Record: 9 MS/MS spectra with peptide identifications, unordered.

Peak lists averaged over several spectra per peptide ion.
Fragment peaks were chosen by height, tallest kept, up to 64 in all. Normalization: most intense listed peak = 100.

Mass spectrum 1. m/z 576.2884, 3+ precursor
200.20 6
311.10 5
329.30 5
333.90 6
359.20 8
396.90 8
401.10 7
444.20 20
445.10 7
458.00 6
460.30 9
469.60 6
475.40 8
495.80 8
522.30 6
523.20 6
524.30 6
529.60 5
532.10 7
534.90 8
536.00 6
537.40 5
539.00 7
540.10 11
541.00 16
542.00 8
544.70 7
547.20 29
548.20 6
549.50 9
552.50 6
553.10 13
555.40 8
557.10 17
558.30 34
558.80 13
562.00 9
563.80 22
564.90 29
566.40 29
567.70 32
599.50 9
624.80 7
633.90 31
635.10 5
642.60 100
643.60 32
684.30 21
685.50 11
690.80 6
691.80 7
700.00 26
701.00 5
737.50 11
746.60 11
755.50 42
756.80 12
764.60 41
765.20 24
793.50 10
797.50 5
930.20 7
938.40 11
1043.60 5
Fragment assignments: y3 +PSR 359.20 | y4 +T 460.30 | y5 +S 547.20 | y6 +H 684.30 | y7 +I 797.50 | y11++ 642.60 | y12++ +D 700.00 | y13++ +E 764.60 | b2 +AK 200.20 | b3 +E 329.30 | b4 +D 444.20 | b8 930.20 | b9 +I 1043.60 | b9++ 522.30 | y13-H2O++ 755.50 | b3-H2O 311.10 | b5-H2O 523.20 | b4 isotope 445.10 | y5 isotope 548.20
Peptide call: AKEDPNFQIHSTPSR
Probability: 0.99
Protein: Uncharacterized FAD-binding protein C12C2.03c (SPBC12C2.03c, Q09744)

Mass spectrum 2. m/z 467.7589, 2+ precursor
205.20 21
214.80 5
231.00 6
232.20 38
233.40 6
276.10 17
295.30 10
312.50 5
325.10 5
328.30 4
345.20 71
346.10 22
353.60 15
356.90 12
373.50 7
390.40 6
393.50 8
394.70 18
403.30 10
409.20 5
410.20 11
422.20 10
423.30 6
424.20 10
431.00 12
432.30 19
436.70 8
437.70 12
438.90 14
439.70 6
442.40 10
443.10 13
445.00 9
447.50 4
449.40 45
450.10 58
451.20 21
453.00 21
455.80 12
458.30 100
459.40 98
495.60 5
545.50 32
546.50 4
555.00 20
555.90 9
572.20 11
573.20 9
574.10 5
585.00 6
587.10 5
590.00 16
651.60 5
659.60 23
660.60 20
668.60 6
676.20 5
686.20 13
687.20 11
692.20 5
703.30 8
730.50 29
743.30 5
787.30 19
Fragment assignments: y2 +GR 232.20 | y3 +I 345.20 | y4 +I 458.30 | y5 +S 545.50 | y6 +N 659.60 | y7 +A 730.50 | y8 +G 787.30 | b2 +FG 205.20 | b3 +A 276.10 | b4 +N 390.40 | b7 +SII 703.30 | y3-NH3 328.30 | b8-NH3 743.30 | y5 isotope 546.50
Peptide call: FGANSIIGR
Probability: 0.99
Protein: Superoxide dismutase [Cu-Zn] (sod1, P28758)

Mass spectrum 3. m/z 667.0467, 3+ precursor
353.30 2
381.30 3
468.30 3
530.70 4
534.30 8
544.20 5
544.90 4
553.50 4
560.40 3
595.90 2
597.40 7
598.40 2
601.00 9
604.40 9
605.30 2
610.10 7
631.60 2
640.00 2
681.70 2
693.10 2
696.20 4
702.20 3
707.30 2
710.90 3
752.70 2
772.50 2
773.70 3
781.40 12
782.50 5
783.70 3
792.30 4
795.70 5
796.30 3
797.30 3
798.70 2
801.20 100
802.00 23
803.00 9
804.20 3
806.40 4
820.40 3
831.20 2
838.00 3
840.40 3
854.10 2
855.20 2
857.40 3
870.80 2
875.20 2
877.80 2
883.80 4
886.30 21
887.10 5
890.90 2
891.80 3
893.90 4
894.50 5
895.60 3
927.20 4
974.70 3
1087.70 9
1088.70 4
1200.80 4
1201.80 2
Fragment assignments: y5 597.40 | y7 +LA 781.40 | y8 +L 894.50 | y15++ 801.20 | y17++ +GL 886.30 | b11-H2O 1087.70 | b12-H2O++ 601.00 | y5 isotope 598.40 | y7 isotope 782.50 | y8 isotope 895.60 | b11-H2O isotope 1088.70
Peptide call: EVGLPLGRGLLLLAEM(+15.99)SSK
Probability: 0.99
Protein: Orotidine 5'-phosphate decarboxylase (ura4, P14965)

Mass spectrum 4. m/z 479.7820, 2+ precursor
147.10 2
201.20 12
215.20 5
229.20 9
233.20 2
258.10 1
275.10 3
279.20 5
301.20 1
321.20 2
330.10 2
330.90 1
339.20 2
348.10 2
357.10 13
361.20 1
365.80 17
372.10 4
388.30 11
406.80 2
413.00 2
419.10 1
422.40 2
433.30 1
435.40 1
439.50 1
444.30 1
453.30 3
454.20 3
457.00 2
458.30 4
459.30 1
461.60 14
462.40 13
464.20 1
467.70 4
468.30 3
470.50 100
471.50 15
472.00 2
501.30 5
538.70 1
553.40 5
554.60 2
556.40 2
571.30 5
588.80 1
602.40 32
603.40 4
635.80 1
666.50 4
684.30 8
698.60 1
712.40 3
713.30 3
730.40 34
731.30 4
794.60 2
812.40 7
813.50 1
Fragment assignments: y2 +QK 275.10 | y3 +I 388.30 | y4 +L 501.30 | y5 +T 602.40 | y6 +Q 730.40 | y6++ 365.80 | b2 +DL 229.20 | b3 +Q 357.10 | b4 +T 458.30 | b5 +L 571.30 | b6 +I 684.30 | b7 +Q 812.40 | y6-H2O 712.40 | y6-NH3 713.30 | b3-H2O 339.20 | b5-H2O 553.40 | b6-H2O 666.50 | a2 201.20 | precursor-H2O++ 470.50 | b4 isotope 459.30 | b5-H2O isotope 554.60 | y5 isotope 603.40 | y6 isotope 731.30 | b7 isotope 813.50
Peptide call: DLQTLIQK
Probability: 0.99
Protein: Swi5-dependent recombination DNA repair protein 1 (sfr1, Q9USV1)

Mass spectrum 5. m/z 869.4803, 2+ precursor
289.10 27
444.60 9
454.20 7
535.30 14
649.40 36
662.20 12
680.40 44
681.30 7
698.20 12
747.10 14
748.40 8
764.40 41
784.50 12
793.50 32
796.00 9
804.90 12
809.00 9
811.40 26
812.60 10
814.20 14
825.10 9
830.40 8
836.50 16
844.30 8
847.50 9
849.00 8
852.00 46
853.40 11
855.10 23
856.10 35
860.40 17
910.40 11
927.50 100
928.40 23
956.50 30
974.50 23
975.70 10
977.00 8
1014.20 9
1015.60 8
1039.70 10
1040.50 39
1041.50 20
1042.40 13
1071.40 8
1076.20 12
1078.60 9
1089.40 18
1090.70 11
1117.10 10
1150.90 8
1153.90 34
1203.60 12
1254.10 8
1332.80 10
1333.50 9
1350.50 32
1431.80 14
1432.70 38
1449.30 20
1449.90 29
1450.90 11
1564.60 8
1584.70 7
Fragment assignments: y2 +NR 289.10 | y4 +FV 535.30 | y5 +N 649.40 | y6 +D 764.40 | y7 +Y 927.50 | y8 +L 1040.50 | y9 +L 1153.90 | b8 811.40 | b9 +Y 974.50 | b11 +DN 1203.60 | b12 +F 1350.50 | b13 +V 1449.90 | y7-NH3 910.40 | y14-H2O++ 825.10 | b5-H2O 454.20 | b7-H2O 680.40 | b8-H2O 793.50 | b9-H2O 956.50 | b10-H2O 1071.40 | b12-H2O 1332.80 | b13-H2O 1431.80 | b13-NH3 1432.70 | precursor-H2O++ 860.40 | b7-H2O isotope 681.30 | b8 isotope 812.60 | y7 isotope 928.40 | y8 isotope 1041.50 | b13 isotope 1450.90
Peptide call: ALSVTLLLYDNFVNR
Probability: 0.99
Protein: Uncharacterized protein C1105.01 (SPBC1105.01, Q9Y824)

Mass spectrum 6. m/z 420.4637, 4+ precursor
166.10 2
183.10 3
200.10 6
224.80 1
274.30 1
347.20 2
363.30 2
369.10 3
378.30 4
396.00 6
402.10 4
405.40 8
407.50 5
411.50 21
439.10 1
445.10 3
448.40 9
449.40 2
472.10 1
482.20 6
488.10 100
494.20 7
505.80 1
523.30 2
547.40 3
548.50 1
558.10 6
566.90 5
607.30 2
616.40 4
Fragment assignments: y3 +VTK 347.20 | y4 +T 448.40 | y5 +V 547.40 | b2 +AQ 200.10 | b10++ 523.30 | b11++ +S 566.90 | b12+++ +V 411.50 | y14-H2O+++ 488.10 | b2-NH3 183.10 | y4 isotope 449.40 | y5 isotope 548.50
Peptide call: AQPHHLGSC(+57.02)GSVTVTK
Probability: 0.90
Protein: Heat shock protein 60, mitochondrial (hsp60, Q09864)

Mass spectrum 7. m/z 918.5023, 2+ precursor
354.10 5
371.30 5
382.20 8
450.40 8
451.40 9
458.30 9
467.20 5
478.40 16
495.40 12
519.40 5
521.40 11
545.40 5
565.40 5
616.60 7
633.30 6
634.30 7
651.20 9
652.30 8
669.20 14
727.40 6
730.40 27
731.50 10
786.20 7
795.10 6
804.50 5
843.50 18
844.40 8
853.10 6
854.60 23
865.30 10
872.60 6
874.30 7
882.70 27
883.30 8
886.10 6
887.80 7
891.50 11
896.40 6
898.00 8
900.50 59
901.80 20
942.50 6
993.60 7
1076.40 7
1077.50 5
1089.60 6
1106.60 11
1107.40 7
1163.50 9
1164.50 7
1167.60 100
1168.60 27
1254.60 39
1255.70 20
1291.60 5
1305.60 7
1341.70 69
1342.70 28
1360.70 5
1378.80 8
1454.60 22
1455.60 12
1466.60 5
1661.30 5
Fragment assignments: y3 +PVR 371.30 | y4 +S 458.30 | y5 +S 545.40 | y7 +NA 730.40 | y8 +I 843.50 | y9 +V 942.50 | y11 +PQ 1167.60 | y12 +S 1254.60 | y13 +S 1341.70 | b4 382.20 | b5 +I 495.40 | b7 +SS 669.20 | b10 +PQV 993.60 | b11 +I 1106.60 | b13 +NA 1291.60 | b14 +S 1378.80 | b5-NH3 478.40 | b6-NH3 565.40 | b7-H2O 651.20 | b11-NH3 1089.60 | b14-H2O 1360.70 | a5 467.20 | y7 isotope 731.50 | y8 isotope 844.40 | b11 isotope 1107.40 | y11 isotope 1168.60 | y12 isotope 1255.70 | y13 isotope 1342.70
Peptide call: GPNIISSPQVINASSPVR
Probability: 0.99
Protein: Endoplasmic reticulum junction formation protein lunapark (lnp1, O94414)

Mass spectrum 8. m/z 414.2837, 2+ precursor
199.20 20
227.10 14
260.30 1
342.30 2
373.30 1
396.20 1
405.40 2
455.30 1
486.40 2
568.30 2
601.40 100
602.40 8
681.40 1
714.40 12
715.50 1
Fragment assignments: y3 +ILK 373.30 | y4 +L 486.40 | y5 +D 601.40 | y6 +I 714.40 | b2 +II 227.10 | b4 +DL 455.30 | a2 199.20 | y5 isotope 602.40 | y6 isotope 715.50
Peptide call: IIDLILK
Probability: 0.99
Protein: Tryptophan synthase (trp2, O13831)

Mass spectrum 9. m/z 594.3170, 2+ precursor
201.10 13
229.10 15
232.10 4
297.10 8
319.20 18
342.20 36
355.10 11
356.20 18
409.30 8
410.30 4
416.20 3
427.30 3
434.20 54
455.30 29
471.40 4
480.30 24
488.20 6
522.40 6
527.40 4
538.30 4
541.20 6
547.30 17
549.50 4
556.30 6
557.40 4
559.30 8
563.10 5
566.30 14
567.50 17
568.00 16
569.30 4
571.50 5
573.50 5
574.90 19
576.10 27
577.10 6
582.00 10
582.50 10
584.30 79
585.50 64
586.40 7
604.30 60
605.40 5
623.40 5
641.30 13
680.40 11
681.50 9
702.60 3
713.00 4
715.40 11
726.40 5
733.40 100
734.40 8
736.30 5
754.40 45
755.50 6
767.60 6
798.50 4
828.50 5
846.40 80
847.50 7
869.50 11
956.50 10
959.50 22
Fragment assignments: y2 +GR 232.10 | y3 +S 319.20 | y4 +D 434.20 | y5 +I 547.30 | y6 +G 604.30 | y7 +E 733.40 | y8 +L 846.40 | y9 +L 959.50 | y9++ 480.30 | b2 +DL 229.10 | b3 +L 342.20 | b4 +L 455.30 | b5 +E 584.30 | b6 +G 641.30 | b7 +I 754.40 | b8 +D 869.50 | b9 +S 956.50 | y4-H2O 416.20 | y7-H2O 715.40 | y8-H2O 828.50 | b5-H2O 566.30 | b6-H2O 623.40 | a2 201.10 | a4 427.30 | a5 556.30 | a7 726.40 | y6 isotope 605.40 | y7 isotope 734.40 | b7 isotope 755.50 | y8 isotope 847.50
Peptide call: DLLLEGIDSGR
Probability: 0.99
Protein: General negative regulator of transcription subunit 1 (not1, P87112)

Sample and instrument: The sample was taken from Schizosaccharomyces pombe. The experiment used CID for fragmentation. Fragments were measured at unit resolution, so match them within 0.5 m/z.